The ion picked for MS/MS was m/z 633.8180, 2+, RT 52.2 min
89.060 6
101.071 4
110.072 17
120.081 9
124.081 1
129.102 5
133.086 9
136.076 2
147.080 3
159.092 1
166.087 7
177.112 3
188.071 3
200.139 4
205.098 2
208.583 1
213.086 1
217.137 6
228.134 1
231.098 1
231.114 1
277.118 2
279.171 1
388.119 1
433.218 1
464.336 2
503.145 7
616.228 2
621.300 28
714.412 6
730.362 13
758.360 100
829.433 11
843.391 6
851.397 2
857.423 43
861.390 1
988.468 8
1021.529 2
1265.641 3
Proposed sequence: RTFTDHVMLF (high, 99%)
PTMs: none; Molecular formula: C58H87N15O15S; Calculated monoisotopic mass: 1265.6227 Da; Mass error: -1.0 ppm; Bond coverage: 5 of 9; Source protein: Probable ATP-dependent RNA helicase DDX27 (DDX27, Q96GQ7); Position in protein: 429-438; Measured neutral mass: 1265.621 Da
Assigned peaks:
110.072: imm. H
120.081: imm. F
166.087: y1
231.114: int. VM
279.171: y2
621.300: b5
730.362: a6
758.360: b6
829.433: a7
857.423: b7
988.468: b8

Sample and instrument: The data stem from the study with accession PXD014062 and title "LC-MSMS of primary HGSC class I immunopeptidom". The material is from Homo sapiens. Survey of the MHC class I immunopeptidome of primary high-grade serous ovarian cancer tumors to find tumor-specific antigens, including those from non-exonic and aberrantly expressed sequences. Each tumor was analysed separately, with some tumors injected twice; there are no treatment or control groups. Sample details: material: ovarian tumor tissue; clinical group: high-grade serous ovarian carcinoma; extract: MHC class I immunoprecipitated peptides (W6/32). No protease step here; the peptides were measured undigested. The instrument used was Q Exactive HF.